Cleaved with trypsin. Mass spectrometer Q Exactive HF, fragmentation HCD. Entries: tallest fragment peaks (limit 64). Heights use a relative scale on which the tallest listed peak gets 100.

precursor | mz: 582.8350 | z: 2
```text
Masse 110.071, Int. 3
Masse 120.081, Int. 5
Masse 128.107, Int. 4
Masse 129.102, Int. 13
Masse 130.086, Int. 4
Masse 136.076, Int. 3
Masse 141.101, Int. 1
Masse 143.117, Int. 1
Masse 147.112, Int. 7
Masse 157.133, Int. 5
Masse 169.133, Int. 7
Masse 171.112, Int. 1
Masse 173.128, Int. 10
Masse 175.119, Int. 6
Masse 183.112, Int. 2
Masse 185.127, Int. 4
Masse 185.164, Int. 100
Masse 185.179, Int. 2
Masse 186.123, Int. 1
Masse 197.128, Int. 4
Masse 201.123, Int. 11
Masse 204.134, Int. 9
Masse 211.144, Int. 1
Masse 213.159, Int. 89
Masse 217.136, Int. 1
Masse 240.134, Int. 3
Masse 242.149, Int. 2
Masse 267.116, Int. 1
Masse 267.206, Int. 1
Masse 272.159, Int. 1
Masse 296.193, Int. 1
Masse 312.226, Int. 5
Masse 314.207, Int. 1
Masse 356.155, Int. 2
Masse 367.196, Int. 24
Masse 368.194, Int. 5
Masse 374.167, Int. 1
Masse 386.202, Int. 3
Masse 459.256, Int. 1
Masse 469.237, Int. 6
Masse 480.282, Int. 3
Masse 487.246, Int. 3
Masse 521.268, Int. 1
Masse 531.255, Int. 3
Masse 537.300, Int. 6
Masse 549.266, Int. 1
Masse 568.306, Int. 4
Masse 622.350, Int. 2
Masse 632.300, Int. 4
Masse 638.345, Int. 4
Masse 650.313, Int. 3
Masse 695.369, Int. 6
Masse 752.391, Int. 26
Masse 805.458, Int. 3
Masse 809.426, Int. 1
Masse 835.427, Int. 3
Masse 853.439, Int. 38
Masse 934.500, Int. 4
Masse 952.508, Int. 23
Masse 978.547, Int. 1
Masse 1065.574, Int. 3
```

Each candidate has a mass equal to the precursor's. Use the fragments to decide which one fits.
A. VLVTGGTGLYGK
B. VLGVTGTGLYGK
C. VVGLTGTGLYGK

Final answer: A, VLVTGGTGLYGK. b and y ions matched in the spectrum: 12 for A, 10 for B and 8 for C.

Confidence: 0.99
Peaks accounted for: 147.112 [y1], 204.134 [y2], 367.196 [y3], 480.282 [y4], 537.300 [y5], 638.345 [y6], 695.369 [y7], 752.391 [y8], 853.439 [y9], 952.508 [y10], 213.159 [b2], 312.226 [b3], 129.102 [y1-H2O], 130.086 [y1-NH3], 186.123 [y2-H2O], 835.427 [y9-H2O], 934.500 [y10-H2O], 185.164 [a2], 143.117 [internal GL-CO], 171.112 [internal GL], 173.128 [internal VT-CO], 183.112 [internal VT-H2O], 201.123 [internal VT], 272.159 [internal TGL], 296.193 [internal LVT-H2O], 314.207 [internal LVT], 136.076 [imm Y]